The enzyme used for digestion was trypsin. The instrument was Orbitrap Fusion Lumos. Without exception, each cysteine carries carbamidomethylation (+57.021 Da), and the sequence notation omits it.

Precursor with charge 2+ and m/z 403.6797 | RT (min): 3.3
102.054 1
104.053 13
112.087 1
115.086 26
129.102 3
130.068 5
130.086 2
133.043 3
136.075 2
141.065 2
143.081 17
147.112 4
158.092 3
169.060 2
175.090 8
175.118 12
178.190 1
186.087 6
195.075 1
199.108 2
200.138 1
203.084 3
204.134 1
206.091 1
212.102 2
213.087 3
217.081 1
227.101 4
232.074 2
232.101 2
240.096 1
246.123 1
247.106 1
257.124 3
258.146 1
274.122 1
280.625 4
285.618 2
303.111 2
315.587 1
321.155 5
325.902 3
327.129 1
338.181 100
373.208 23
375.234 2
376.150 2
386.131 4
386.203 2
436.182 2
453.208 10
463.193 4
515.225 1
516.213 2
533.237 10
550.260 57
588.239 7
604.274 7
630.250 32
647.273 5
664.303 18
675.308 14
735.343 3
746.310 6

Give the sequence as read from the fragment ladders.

The precursor is at m/z 403.6797, its charge is 2+, and its neutral mass is 805.345 Da.

y series, read from the C-terminus, starting from water plus a proton (19.018):
y1 147.112: +128.094 = K
y3 373.208: +226.096 = a mass that would fit E + P
y4 533.237: +160.029 = C(+57.02)
y5 604.274: +71.037 = A
y6 675.308: +71.034 = A
From the last y ion up to MH+: 131.04 = M

b series, N-terminal end first, starting from the mass of a proton (1.007):
b2 203.084: +202.077 = a mass that would fit A + M, or D + S, or T + T
b3 274.122: +71.038 = A

From these steps alone: MAAC<gap 226.096>K.

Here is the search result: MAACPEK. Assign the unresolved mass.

226.096: PE, 226.095 by calculation
Peptide mass: 805.346 Da (calculated).

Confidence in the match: 99%
Ions assigned: y1 147.11, y3 373.21, y4 533.24, y5 604.27, y6 675.31, b2 203.08, b3 274.12, y1-H2O 129.10, y1-NH3 130.09, y2-H2O 258.15, y4-H2O 515.23, y4-NH3 516.21, a2 175.09, immonium E 102.05, immonium M 104.05, immonium C(cam) 133.04
Likely interfering peptide: AANPDYR (2+), giving b2 143.08, y1 175.12, b3 257.12, y2 338.18, y3 453.21, y4 550.26, y5 664.30, y6 735.34